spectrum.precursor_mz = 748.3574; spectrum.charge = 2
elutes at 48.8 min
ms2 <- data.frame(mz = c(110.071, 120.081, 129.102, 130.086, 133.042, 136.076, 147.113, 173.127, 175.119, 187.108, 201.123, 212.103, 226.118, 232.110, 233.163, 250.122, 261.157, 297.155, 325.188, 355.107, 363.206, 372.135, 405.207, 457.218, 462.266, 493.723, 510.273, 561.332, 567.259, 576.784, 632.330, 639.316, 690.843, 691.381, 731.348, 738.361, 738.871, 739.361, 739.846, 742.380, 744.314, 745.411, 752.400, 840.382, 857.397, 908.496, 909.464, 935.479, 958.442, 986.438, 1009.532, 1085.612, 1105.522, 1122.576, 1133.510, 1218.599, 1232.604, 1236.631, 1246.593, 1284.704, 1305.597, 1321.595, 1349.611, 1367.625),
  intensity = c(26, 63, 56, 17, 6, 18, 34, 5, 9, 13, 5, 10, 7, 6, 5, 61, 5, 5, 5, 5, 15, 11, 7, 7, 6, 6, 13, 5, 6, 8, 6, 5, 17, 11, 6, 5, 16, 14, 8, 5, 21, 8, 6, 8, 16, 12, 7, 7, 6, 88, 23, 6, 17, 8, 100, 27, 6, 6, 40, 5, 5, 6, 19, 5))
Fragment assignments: y1 +K 147.113; y2 +C 250.122; y3 +I 363.206; y4 +F 510.273; y5 +E 639.316; y6 +I 752.400; y9^2+ +RED 576.784; y11^2+ +VE 690.843; b6 744.314; b7 +I 857.397; b8 +E 986.438; b8^2+ 493.723; b9 +F 1133.510; b9^2+ 567.259; b10 +I 1246.593; b11 +C 1349.611; y1-H2O 129.102; y1-NH3 130.086; y2-H2O 232.110; a2 187.108; a8 958.442; a10 1218.599; p-NH3^2+ 739.846; internal FI-CO 233.163; internal FI 261.157; Imm-F 120.081
Rank 1: DVEREDIEFICK
Estimated confidence: 0.99
PTMs: none
Formula: C64H102N16O23S
Monoisotopic mass: 1494.7024 Da
Precursor mass error: -1.5 ppm
Protein: T-complex protein 1 subunit delta (Cct4, P80315)
Organism: Mus musculus
Order not fixed by the main ion series: V2-E3, R4-D6

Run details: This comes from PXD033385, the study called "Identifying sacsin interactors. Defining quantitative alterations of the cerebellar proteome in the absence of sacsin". The study covers Homo sapiens and Mus musculus. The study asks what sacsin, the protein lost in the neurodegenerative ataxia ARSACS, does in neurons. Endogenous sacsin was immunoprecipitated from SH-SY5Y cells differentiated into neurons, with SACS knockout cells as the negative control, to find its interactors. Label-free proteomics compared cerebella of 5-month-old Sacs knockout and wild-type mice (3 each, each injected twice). Sample conditions: strain: C57BL/6; material: cerebellum; genotype: wild type; extract: whole tissue lysate (8 M urea); method: Orbitrap Exploris 480. Proteolysis: trypsin. Frag. method: HCD.